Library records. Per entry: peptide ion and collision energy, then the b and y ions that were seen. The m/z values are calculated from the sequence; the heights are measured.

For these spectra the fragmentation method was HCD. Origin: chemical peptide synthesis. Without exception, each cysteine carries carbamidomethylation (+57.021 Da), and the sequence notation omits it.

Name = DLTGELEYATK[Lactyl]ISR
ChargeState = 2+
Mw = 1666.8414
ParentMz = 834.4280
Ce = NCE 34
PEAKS
  175.119[74] = y1
  229.118[41] = b2
  262.151[22] = y2
  330.166[14] = b3
  375.235[15] = y3
  387.187[5] = b4
  516.230[13] = b5
  575.351[13] = y4
  676.399[33] = y5
  747.436[54] = y6
  910.499[97] = y7
  1039.542[100] = y8
  1152.626[79] = y9
  1281.668[18] = y10
  1338.690[54] = y11
  1439.738[18] = y12

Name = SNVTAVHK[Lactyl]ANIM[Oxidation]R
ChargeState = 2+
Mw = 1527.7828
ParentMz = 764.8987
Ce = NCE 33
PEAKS
  175.119[14] = y1
  202.082[100] = b2
  301.151[32] = b3
  322.154[4] = y2
  402.198[16] = b4
  435.238[4] = y3
  473.235[22] = b5
  479.250[27] = y7 2+
  528.785[8] = y8 2+
  549.281[9] = y4
  564.303[7] = y9 2+
  572.304[12] = b6
  614.827[18] = y10 2+
  620.318[25] = y5
  664.361[8] = y11 2+
  709.363[14] = b7
  721.383[1] = y12 2+
  820.435[30] = y6
  909.479[13] = b8
  957.493[54] = y7
  980.516[8] = b9
  1056.562[22] = y8
  1094.559[6] = b10
  1127.599[15] = y9
  1207.643[3] = b11
  1228.647[20] = y10
  1327.715[2] = y11

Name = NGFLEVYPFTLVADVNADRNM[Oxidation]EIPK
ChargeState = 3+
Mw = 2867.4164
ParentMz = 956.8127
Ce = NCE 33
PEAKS
  147.113[26] = y1
  172.072[4] = b2
  244.166[100] = y2
  357.250[10] = y3
  633.328[5] = y5
  901.459[4] = y16 2+
  903.472[12] = y7
  1018.499[4] = y8
  1023.520[20] = y18 2+
  1089.536[3] = y9
  1105.052[6] = y19 2+
  1154.586[3] = y20 2+
  1203.579[8] = y10
  1302.647[11] = y11
  1417.674[9] = y12
  1488.711[15] = y13
  1587.780[13] = y14
  1801.911[4] = y16

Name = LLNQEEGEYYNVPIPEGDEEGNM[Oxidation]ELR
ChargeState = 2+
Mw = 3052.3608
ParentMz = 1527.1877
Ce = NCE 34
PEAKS
  175.119[20] = y1
  341.218[11] = b3
  735.345[21] = y6
  993.431[15] = y8
  1165.479[19] = y10
  1391.574[100] = y12
  1601.711[68] = y14

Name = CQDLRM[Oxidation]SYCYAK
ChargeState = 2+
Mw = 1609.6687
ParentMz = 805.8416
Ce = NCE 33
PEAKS
  147.113[82] = y1
  218.150[100] = y2
  381.213[80] = y3
  517.208[34] = b4

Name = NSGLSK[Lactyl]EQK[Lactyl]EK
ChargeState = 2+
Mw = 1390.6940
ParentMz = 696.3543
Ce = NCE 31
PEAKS
  147.113[77] = y1
  202.082[81] = b2
  259.104[84] = b3
  276.155[45] = y2
  372.188[23] = b4
  459.220[18] = b5
  467.248[7] = y6 2+
  476.271[33] = y3
  510.764[22] = y7 2+
  595.817[22] = y9 2+
  604.330[18] = y4
  659.336[12] = b6
  733.373[44] = y5
  788.378[1] = b7
  933.489[38] = y6
  1020.521[100] = y7
  1133.605[28] = y8
  1190.626[28] = y9

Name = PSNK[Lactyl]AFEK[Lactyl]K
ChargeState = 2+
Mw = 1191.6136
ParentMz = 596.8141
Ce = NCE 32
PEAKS
  147.113[79] = y1
  185.092[25] = b2
  299.135[12] = b3
  312.174[3] = y4 2+
  347.229[40] = y2
  359.182[100] = b6 2+
  447.750[4] = y6 2+
  476.271[15] = y3
  499.251[26] = b4
  523.761[4] = b8 2+
  570.288[6] = b5
  623.340[31] = y4
  694.377[29] = y5
  717.357[31] = b6
  846.399[6] = b7
  894.493[17] = y6
  1008.536[15] = y7
  1095.568[40] = y8

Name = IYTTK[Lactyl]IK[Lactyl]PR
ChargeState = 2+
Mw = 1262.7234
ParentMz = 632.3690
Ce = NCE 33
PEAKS
  175.119[10] = y1
  272.172[31] = y2
  277.155[21] = b2
  378.202[5] = b3
  393.248[7] = y5 2+
  443.771[6] = y6 2+
  472.288[32] = y3
  494.295[2] = y7 2+
  585.372[51] = y4
  679.366[1] = b5
  785.488[34] = y5
  886.536[45] = y6
  987.583[100] = y7
  1150.647[16] = y8

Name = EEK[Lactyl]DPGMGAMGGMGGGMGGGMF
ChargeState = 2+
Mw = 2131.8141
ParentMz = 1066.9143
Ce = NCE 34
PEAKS
  166.086[63] = y1
  259.092[27] = b2
  297.127[70] = y2
  459.209[64] = b3
  468.191[30] = y5
  574.235[28] = b4
  599.232[33] = y6
  656.253[21] = y7
  713.275[15] = y8
  728.310[25] = b6
  770.296[52] = y9
  859.350[100] = b7
  901.336[16] = y10
  916.372[63] = b8
  958.358[16] = y11
  987.409[93] = b9
  1015.379[46] = y12
  1118.449[54] = b10
  1175.471[16] = b11
  1232.492[31] = b12
  1274.479[16] = y15
  1363.533[57] = b13
  1462.540[14] = y17
  1559.593[100] = y18

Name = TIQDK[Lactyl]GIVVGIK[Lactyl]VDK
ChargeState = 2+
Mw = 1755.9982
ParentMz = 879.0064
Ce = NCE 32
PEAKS
  147.113[73] = y1
  215.139[82] = b2
  262.140[19] = y2
  343.198[30] = b3
  361.208[49] = y3
  458.225[10] = b4
  561.324[67] = y4
  650.398[2] = y11 2+
  658.341[19] = b5
  674.408[28] = y5
  715.362[33] = b6
  731.430[100] = y6
  828.446[15] = b7
  830.498[72] = y7
  927.515[6] = b8
  929.567[93] = y8
  1042.651[28] = y9
  1099.672[69] = y10
  1299.788[29] = y11
  1414.815[56] = y12
  1542.874[14] = y13

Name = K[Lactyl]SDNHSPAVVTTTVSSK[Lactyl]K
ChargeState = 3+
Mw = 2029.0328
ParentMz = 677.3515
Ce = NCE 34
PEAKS
  147.113[30] = y1
  288.155[14] = b2
  347.229[21] = y2
  403.182[12] = b3
  434.261[32] = y3
  455.207[36] = b8 2+
  504.741[28] = b9 2+
  521.293[66] = y4
  554.275[9] = b10 2+
  620.361[38] = y5
  654.284[12] = b5
  721.409[50] = y6
  741.316[29] = b6
  822.457[46] = y7
  909.406[69] = b8
  923.504[70] = y8
  1008.474[100] = b9
  1022.573[24] = y9
  1107.543[16] = b10

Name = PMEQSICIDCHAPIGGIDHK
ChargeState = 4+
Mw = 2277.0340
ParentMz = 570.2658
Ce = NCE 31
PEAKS
  147.113[20] = y1
  200.103[4] = y3 2+
  229.101[32] = b2
  256.645[1] = y4 2+
  284.172[81] = y2
  313.666[8] = y6 2+
  358.143[46] = b3
  370.208[4] = y7 2+
  399.199[28] = y3
  402.201[12] = y11 3+
  418.735[15] = y8 2+
  478.238[12] = y13 3+
  486.202[31] = b4
  512.283[17] = y4
  522.783[9] = y10 2+
  569.304[19] = y5
  573.234[100] = b5
  602.798[32] = y11 2+
  626.326[76] = y6
  711.317[5] = b19 3+
  716.854[39] = y13 2+
  721.797[25] = b12 2+
  739.410[15] = y7
  796.869[68] = y14 2+
  826.865[2] = b14 2+
  836.462[81] = y8
  846.348[4] = b7
  853.411[13] = y15 2+
  896.927[8] = y16 2+
  907.500[36] = y9
  1044.558[7] = y10
  1074.459[1] = b9
  1204.589[1] = y11
  1234.490[1] = b10
  1371.549[1] = b11

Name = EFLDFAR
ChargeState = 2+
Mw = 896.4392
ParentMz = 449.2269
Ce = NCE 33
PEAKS
  175.119[96] = y1
  246.156[14] = y2
  277.118[7] = b2
  393.224[82] = y3
  508.251[100] = y4
  621.336[69] = y5
  768.404[6] = y6

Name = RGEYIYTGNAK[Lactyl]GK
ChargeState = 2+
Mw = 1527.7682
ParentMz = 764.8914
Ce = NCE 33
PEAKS
  147.113[29] = y1
  204.134[100] = y2
  343.172[11] = b3
  404.250[70] = y3
  475.287[23] = y4
  506.236[10] = b4
  563.270[14] = b10 2+
  619.320[34] = b5
  646.352[20] = y6
  747.400[19] = y7
  782.383[30] = b6
  883.431[20] = b7
  910.463[13] = y8
  940.452[19] = b8
  1023.547[8] = y9
  1054.495[56] = b9
  1125.532[89] = b10
  1325.648[63] = b11
  1382.670[27] = b12